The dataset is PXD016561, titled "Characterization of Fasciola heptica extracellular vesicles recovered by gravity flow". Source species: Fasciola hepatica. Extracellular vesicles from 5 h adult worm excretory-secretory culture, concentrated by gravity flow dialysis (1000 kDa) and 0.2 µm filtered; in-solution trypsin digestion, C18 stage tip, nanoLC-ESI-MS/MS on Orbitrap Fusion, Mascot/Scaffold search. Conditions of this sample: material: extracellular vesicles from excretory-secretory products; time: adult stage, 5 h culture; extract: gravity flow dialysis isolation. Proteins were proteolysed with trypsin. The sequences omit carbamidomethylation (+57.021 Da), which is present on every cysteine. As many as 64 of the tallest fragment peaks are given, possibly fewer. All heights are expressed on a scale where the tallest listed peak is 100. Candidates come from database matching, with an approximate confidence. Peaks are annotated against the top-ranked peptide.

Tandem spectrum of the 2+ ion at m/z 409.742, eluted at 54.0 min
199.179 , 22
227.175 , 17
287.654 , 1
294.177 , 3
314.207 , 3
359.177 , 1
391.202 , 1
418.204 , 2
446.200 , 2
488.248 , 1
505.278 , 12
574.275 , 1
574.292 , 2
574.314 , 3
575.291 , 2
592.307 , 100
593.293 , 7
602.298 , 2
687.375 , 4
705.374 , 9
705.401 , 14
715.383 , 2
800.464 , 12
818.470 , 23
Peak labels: 294.177 y2 +FK, 505.278 y4 +PN, 592.307 y5 +S, 705.401 y6 +L, 227.175 b2 +LL, 314.207 b3 +S, 391.202 y3-NH3, 488.248 y4-NH3, 574.292 y5-H2O, 575.291 y5-NH3, 287.654 y5-H2O++, 687.375 y6-H2O, 199.179 a2, 818.470 precursor, 446.200 SPNF internal
Proposed peptide: LLSPNFK 0.95
Mods: none
Theoretical neutral mass: 817.4698 Da
Matched intensity: 84%
Cleavages seen: 4 of 6
Source protein: Multidrug resistance protein 2 (D915_007347, A0A4E0RJS6)
Residues: 67-73
Observed mass: 817.469 Da
Order not fixed by the main ion series: P4-N5, F6-K7